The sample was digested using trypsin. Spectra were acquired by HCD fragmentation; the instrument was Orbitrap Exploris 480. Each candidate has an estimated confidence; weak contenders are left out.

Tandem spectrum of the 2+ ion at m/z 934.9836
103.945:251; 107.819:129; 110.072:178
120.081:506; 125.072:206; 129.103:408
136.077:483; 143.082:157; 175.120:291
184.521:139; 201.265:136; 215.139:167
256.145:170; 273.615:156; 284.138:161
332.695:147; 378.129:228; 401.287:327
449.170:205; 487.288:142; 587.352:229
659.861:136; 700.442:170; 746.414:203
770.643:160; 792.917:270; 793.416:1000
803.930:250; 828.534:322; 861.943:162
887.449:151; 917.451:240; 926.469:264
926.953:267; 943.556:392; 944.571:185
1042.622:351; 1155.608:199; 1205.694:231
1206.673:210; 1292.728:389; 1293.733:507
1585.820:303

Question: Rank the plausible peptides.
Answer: FDDAQSYVDKLADIIR
ID confidence: 0.99

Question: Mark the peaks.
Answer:
120.081,F immonium
136.077,Y immonium
175.120,y1
378.129,b3
401.287,y3
449.170,b4
587.352,y5
700.442,y6
746.414,y13^2
803.930,y14^2
828.534,y7
926.469,precursor-17^2
943.556,y8
1042.622,y9
1205.694,y10
1292.728,y11
1293.733,y11 13C

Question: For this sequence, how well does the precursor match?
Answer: The expected m/z is 934.9731, making the error +11.3 ppm.

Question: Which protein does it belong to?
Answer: 4Fe-4S ferredoxin (C3Y92_15350, A0A4P6HQR9, Solidesulfovibrio carbinolicus), residues 170 to 185.